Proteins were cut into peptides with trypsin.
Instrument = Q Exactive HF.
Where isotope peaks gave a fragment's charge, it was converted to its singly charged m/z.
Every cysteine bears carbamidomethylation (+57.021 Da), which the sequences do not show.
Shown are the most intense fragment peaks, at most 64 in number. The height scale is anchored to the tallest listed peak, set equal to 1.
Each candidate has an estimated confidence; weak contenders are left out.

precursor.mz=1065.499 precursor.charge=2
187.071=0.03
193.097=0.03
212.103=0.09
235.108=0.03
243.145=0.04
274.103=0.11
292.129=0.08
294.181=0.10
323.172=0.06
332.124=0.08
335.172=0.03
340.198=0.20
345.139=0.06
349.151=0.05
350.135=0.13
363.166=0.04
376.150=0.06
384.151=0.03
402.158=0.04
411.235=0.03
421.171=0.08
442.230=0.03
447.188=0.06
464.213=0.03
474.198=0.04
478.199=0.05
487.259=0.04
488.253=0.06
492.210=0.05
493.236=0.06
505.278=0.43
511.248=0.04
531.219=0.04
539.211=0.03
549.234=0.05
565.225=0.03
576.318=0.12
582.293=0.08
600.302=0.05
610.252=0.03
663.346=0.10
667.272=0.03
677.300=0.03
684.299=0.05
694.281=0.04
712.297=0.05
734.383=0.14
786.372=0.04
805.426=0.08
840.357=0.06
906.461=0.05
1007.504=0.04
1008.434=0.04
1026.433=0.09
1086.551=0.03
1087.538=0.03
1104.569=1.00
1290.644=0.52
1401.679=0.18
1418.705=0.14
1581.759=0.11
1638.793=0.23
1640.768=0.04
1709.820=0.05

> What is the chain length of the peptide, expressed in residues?
20 amino acid residues.

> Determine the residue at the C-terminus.
Phenylalanine [F].

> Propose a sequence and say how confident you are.
1. FSDAAGYQWPTTAASAPNKF 0.99

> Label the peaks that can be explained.
294.18 → y2
505.28 → y4
576.32 → y5
663.35 → y6
734.38 → y7
805.43 → y8
906.46 → y9
1007.50 → y10
1104.57 → y11
1290.64 → y12
1418.71 → y13
1581.76 → y14
1638.79 → y15
1709.82 → y16
235.11 → b2
350.14 → b3
421.17 → b4
492.21 → b5
549.23 → b6
712.30 → b7
840.36 → b8
1026.43 → b9
488.25 → y4-17
1086.55 → y11-18
1087.54 → y11-17
1401.68 → y13-17
332.12 → b3-18
474.20 → b5-18
531.22 → b6-18
694.28 → b7-18
1008.43 → b9-18
464.21 → a5
684.30 → a7
187.07 → internal DA
212.10 → internal PN
243.15 → internal NK
274.10 → internal SDA
292.13 → internal YQ
340.20 → internal PNK
345.14 → internal SDAA
349.15 → internal GYQ
363.17 → internal AAGY
411.24 → internal APNK
442.23 → internal PTTAA

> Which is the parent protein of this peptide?
Glucose-6-phosphate 1-dehydrogenase (BJF96_g4706, A0A2J8CK83), residues 487 to 506.

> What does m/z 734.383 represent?
m/z 734.383 is y7: the last 7 residues (ASAPNKF), charge 1+.

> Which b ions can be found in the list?
b2, b3, b4, b5, b6, b7, b8 and b9.

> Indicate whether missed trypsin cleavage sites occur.
Missed sites: 1, after K19.